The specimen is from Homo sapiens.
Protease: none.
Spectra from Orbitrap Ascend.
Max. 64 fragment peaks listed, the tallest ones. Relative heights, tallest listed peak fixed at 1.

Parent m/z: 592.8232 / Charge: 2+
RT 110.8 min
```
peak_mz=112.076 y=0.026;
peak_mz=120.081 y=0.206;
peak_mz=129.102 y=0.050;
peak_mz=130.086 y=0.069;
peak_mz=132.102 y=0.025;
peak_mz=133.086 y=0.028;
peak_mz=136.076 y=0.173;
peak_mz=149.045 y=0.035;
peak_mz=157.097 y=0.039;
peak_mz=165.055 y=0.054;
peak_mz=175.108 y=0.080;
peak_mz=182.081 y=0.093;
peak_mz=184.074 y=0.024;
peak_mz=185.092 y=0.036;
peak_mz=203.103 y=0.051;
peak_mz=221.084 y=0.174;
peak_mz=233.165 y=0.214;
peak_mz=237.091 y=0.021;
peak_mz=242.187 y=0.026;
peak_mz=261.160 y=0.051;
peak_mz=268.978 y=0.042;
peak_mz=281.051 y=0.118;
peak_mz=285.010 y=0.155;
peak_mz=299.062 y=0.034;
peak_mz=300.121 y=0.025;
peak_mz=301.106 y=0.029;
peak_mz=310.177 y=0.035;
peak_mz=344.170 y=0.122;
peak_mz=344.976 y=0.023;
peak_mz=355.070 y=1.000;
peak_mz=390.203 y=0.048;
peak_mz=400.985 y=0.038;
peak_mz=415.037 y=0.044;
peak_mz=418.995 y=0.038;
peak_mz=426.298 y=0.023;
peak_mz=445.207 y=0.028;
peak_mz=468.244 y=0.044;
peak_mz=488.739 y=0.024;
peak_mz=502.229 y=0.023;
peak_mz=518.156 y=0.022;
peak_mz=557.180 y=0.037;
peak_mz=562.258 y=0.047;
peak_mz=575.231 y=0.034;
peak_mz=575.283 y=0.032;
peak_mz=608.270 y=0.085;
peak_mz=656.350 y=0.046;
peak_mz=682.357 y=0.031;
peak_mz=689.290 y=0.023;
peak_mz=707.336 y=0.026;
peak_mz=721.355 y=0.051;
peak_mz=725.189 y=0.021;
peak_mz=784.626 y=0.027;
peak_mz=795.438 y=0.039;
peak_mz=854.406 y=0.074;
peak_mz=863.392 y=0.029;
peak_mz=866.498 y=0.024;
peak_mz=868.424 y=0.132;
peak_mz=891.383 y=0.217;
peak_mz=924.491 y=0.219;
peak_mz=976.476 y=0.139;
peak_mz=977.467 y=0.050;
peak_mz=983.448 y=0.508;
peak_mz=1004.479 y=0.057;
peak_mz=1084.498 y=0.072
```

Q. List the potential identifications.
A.
* FLELMQLKY - very high, 99%

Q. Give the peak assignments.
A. 182.081 -> y1, 310.177 -> y2, 682.357 -> y5, 795.438 -> y6, 924.491 -> y7, 261.160 -> b2, 390.203 -> b3, 233.165 -> a2, 120.081 -> immonium F, 136.076 -> immonium Y

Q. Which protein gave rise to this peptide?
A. Saccharopine dehydrogenase-like oxidoreductase (SCCPDH, Q8NBX0), residues 129 to 137.

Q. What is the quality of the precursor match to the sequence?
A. The calculated m/z comes out at 592.8228, for an error of +0.6 ppm.

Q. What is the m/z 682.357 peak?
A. The signal at m/z 682.357 is annotated y5: the last 5 residues (MQLKY), charge 1+.

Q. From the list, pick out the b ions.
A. b2 and b3.